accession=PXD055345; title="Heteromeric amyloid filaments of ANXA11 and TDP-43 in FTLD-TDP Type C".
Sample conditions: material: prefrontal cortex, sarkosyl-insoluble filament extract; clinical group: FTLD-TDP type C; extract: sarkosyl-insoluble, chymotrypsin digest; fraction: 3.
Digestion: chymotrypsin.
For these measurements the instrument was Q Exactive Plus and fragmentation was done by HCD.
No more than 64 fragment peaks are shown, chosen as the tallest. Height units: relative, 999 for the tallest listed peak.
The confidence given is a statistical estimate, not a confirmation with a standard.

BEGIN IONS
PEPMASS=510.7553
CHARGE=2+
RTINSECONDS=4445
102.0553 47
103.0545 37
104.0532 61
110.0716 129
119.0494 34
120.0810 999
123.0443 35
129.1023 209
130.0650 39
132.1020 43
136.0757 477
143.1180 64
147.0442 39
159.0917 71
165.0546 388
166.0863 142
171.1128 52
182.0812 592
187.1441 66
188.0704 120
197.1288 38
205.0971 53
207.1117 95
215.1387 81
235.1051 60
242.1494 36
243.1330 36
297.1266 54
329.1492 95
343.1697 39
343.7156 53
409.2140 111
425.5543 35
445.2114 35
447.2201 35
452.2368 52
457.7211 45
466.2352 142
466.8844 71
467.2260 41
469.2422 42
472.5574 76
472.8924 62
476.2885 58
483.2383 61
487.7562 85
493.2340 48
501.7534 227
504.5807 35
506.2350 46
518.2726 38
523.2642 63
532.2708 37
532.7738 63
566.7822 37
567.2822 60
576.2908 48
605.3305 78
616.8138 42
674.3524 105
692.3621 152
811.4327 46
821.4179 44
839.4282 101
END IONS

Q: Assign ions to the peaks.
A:
- 182.0812: y1 +Y
- 329.1492: y2 +F
- 476.2885: b4
- 605.3305: b5 +E
- 692.3621: b6 +S
- 839.4282: b7 +F
- 674.3524: b6-H2O
- 821.4179: b7-H2O
- 811.4327: a7
- 501.7534: prec-H2O^2+
- 215.1387: int. LE-CO
- 243.1330: int. LE
- 102.0553: immonium E
- 120.0810: immonium F
- 136.0757: immonium Y

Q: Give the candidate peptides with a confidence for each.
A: KAYLESFY, probability 0.99

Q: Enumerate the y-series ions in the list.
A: y1 and y2.